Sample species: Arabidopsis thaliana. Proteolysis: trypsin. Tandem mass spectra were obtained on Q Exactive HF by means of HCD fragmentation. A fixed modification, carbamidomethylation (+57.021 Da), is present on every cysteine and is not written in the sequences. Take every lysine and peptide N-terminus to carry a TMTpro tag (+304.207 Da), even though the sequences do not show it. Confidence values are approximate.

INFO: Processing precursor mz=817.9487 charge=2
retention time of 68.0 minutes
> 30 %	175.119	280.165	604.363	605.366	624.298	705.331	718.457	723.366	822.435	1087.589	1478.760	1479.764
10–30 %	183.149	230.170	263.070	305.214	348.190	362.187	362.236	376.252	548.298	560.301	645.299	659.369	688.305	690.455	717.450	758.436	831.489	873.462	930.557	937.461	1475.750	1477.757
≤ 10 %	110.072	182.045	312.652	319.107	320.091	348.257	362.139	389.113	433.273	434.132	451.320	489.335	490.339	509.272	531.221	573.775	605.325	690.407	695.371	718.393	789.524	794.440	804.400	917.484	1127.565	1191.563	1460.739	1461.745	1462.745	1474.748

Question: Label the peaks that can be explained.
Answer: 175.119 y1 +R, 705.331 y7, 804.400 y8 +V, 917.484 y9 +L, 1087.589 y11 +GI, 362.236 b1 +G, 433.273 b2 +A, 548.298 b3 +D, 605.325 b4 +G, 831.489 b6 +IL, 930.557 b7 +V, 688.305 y7-NH3, 531.221 int(PGGFGD), 305.214 whole tag

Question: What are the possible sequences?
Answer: GADGILVPGGFGDR (firm, 99%)

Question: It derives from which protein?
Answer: CTP synthase (C24_LOCUS12424, A0A5S9XBQ0), residues 374 to 387; the same sequence is also encoded elsewhere (other genes: 2).

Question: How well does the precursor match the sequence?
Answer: Calculated m/z 817.9447 implies an error of +4.9 ppm.